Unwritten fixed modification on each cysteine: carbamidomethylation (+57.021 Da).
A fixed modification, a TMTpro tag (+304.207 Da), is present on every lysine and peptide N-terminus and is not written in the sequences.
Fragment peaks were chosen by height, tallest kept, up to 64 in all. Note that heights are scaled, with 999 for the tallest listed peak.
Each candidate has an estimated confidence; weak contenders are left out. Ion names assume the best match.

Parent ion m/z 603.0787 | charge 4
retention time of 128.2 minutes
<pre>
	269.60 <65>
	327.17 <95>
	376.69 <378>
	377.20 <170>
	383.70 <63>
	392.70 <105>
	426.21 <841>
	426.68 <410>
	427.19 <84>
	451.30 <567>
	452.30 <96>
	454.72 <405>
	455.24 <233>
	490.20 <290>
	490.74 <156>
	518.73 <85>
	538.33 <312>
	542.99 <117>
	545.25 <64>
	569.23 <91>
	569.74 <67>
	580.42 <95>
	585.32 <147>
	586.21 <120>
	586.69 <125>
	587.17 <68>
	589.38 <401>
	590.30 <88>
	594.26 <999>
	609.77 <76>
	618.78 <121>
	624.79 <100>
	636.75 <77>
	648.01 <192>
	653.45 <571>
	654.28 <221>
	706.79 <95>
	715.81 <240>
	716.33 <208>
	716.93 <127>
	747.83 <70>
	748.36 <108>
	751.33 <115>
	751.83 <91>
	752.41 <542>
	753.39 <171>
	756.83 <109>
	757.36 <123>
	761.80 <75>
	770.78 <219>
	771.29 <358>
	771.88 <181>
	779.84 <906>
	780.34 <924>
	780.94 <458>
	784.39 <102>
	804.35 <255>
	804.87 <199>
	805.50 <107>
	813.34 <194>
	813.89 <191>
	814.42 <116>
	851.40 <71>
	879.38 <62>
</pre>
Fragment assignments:
451.30,y1
538.33,y2
269.60,y2++
653.45,y3
327.17,y3++
784.39,y4
392.70,y4++
636.75,y8++
715.81,y10++
751.33,y11++
780.34,y12++
589.38,b3
752.41,b4
851.40,b5
518.73,b8++
569.23,b9++
618.78,b10++
757.36,b12++
609.77,b10-H2O++
747.83,b12-H2O++
452.30,y1 13C
590.30,b3 13C
654.28,y3 13C
753.39,b4 13C
Candidates: {"AVNYVGAGTVEFIMDSK": "99%"}
PTMs: only the fixed ones
Molecular formula: C96[13C]14H175N21[15N]4O32S
Precursor error: -2.1 ppm
Measured neutral mass: 2408.286 Da
Residues the ladder does not order: A1-N3, E11-F12

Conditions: The sample is from Homo sapiens. Sample details: strain: Ramos; material: cells; extract: streptavidin enrichment of probe-labelled proteins (protein-directed ABPP); method: TMT multiplex, MS3, Orbitrap; multiplexed conditions: DMSO or competitors FWG-1A, FWG-1B, FWG-2A, FWG-2B (50 µM, 3 h) followed by alkyne probes FWG-3A, FWG-3B, FWG-4A, FWG-4B (10 µM, 1 h); fraction: 08. Proteolytic enzyme: trypsin. Fragmentation used: CID. Low-resolution MS/MS; allow 0.5 m/z on fragment masses.